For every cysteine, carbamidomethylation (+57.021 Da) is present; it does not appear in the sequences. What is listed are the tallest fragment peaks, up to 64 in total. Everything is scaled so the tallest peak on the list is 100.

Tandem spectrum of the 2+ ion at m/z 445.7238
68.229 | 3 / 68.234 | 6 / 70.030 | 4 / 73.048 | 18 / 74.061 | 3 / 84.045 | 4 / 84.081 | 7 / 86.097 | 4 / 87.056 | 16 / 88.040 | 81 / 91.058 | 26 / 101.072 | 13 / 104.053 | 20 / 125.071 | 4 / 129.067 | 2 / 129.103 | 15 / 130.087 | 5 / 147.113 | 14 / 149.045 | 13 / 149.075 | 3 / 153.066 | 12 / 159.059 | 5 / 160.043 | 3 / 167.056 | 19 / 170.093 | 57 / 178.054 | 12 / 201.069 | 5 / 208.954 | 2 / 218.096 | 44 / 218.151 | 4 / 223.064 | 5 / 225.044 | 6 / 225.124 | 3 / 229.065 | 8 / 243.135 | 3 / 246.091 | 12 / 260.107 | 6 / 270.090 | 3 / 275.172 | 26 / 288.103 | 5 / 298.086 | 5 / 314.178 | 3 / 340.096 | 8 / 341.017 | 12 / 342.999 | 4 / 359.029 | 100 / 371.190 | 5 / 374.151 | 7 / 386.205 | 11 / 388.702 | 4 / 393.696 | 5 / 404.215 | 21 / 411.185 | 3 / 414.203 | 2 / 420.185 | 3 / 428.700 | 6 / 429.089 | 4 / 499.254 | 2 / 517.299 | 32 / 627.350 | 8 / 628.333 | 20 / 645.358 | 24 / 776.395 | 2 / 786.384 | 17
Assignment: NMQIEGAK 99%
Modifications: none | Molecular formula: C36H63N11O13S | Error: +0.3 ppm | Bonds covered: 7 of 7 | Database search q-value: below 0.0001 | Source protein: NAD-specific glutamate dehydrogenase (gluD, Q99VD0) | Measured neutral mass: 889.433 Da | Order not shown by the fragments: none
Identified fragments: y1 147.113 | y2 218.151 | y3 275.172 | y4 404.215 | y5 517.299 | y6 645.358 | y7 776.395 | y7^2 388.702 | b2 246.091 | b3 374.151 | y1-H2O 129.103 | y1-NH3 130.087 | y4-H2O 386.205 | y6-H2O 627.350 | y6-NH3 628.333 | y6-H2O^2 314.178 | b2-NH3 229.065 | a1 87.056 | a2 218.096 | int QIE 371.190 | imm(E-H2O) 84.045 | imm(K-NH3) 84.081 | imm(L/I) 86.097 | imm(Q) 101.072 | imm(M) 104.053

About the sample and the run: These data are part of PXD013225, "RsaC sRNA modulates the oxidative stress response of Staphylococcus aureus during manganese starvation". Organism(s): Staphylococcus aureus. Sample details: material: cytoplasmic proteins; method: label-free nanoLC-MS/MS. Proteolytic enzyme: trypsin.